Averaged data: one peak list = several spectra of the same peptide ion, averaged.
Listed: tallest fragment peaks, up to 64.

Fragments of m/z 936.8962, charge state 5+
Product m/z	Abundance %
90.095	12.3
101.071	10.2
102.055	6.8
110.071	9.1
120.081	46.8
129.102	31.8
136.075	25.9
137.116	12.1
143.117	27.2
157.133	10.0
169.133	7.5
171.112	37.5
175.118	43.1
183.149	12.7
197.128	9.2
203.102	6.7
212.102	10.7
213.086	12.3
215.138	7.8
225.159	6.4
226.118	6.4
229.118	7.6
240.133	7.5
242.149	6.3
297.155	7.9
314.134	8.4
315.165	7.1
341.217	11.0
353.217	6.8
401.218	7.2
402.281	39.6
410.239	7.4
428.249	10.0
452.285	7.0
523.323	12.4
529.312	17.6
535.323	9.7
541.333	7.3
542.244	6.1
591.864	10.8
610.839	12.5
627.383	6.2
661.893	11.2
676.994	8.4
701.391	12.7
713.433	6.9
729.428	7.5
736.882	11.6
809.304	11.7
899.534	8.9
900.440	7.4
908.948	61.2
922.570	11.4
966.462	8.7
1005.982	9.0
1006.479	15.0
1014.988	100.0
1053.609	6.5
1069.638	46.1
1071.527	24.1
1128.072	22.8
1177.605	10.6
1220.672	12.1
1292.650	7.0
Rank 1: AVVASLKPVGFIASAIADGVTETEVLLPDGASEHDYSLRPSDVKR, highly likely, 90%
Bond coverage: 21 of 44 | Taxon: Escherichia coli | Order not shown by the fragments: A1-V2, V3-A4, K7-G10, S14-E22, T23-E24, G30-E33, H34-D35, S37-R39, P40-D42, V43-K44
Assignments:
* 175.118 = y1
* 402.281 = y3
* 701.391 = y6
* 529.312 = y9^2+
* 1220.672 = y10
* 610.839 = y10^2+
* 736.882 = y12^2+
* 908.948 = y16^2+
* 966.462 = y17^2+
* 1014.988 = y18^2+
* 676.994 = y18^3+
* 1071.527 = y19^2+
* 1128.072 = y20^2+
* 1177.605 = y21^2+
* 1292.650 = y23^2+
* 171.112 = b2
* 341.217 = b4
* 428.249 = b5
* 541.333 = b6
* 922.570 = b10
* 1069.638 = b11
* 535.323 = b11^2+
* 591.864 = b12^2+
* 627.383 = b13^2+
* 900.440 = y16-NH3^2+
* 1005.982 = y18-H2O^2+
* 1006.479 = y18-NH3^2+
* 410.239 = b5-H2O
* 523.323 = b6-H2O
* 661.893 = b14-H2O^2+
* 143.117 = a2
* 169.133 = int. PV-CO
* 197.128 = int. PV
* 213.086 = int. PD
* 229.118 = int. EV
* 401.218 = int. PVGF
* 102.055 = imm. E
* 110.071 = imm. H
* 120.081 = imm. F
* 136.075 = imm. Y

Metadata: Organism(s): Escherichia coli. How were the ions fragmented? By HCD.